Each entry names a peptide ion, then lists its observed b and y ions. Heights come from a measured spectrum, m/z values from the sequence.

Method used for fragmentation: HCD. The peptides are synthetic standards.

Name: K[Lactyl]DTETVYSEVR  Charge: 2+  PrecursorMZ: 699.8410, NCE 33
175.119  74 y1, 274.187  33 y2, 316.150  66 b2, 403.230  6 y3, 417.198  44 b3, 490.262  31 y4,
546.241  8 b4, 647.288  3 b5, 653.325  86 y5, 746.357  2 b6, 752.394  46 y6, 853.441  95 y7,
982.484  49 y8, 1083.532  100 y9, 1198.559  62 y10

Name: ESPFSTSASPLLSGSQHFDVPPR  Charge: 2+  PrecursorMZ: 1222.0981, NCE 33
175.119  74 y1, 369.224  100 y3, 468.293  78 y4, 1226.591  49 y11, 1339.675  24 y12, 1549.812  75 y14,
1636.844  20 y15

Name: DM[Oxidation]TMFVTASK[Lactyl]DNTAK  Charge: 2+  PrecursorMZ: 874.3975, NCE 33
147.113  8 y1, 218.150  7 y2, 263.070  61 b2, 319.198  8 y3, 364.117  79 b3, 433.241  22 y4,
495.158  15 b4, 504.254  3 y9²⁺, 548.267  21 y5, 642.226  8 b5, 748.384  15 y6, 835.416  41 y7,
906.453  35 y8, 1007.500  100 y9, 1106.569  55 y10, 1253.637  53 y11, 1384.678  13 y12, 1485.725  10 y13

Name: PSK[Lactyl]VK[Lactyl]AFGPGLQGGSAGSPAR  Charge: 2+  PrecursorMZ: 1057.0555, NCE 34
175.119  13 y1, 185.092  5 b2, 343.209  14 y3, 385.208  63 b3, 430.241  3 y4, 484.277  50 b4,
487.262  8 y5, 558.299  6 y6, 645.331  4 y7, 684.393  21 b5, 702.353  7 y8, 755.430  13 b6,
759.374  24 y9, 887.433  20 y10, 902.498  4 b7, 959.520  3 b8, 1000.517  4 y11, 1057.538  20 y12,
1154.591  54 y13, 1211.613  100 y14, 1358.681  67 y15, 1429.718  65 y16, 1629.834  36 y17, 1728.903  14 y18

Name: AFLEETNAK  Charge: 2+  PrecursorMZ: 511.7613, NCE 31
147.113  11 y1, 218.150  5 y2, 219.113  77 b2, 332.193  16 y3, 332.197  16 b3, 402.709  6 y7²⁺,
433.241  26 y4, 461.239  3 b4, 562.283  49 y5, 691.326  99 y6, 691.330  99 b6, 804.410  100 y7,
876.410  1 b8, 951.478  4 y8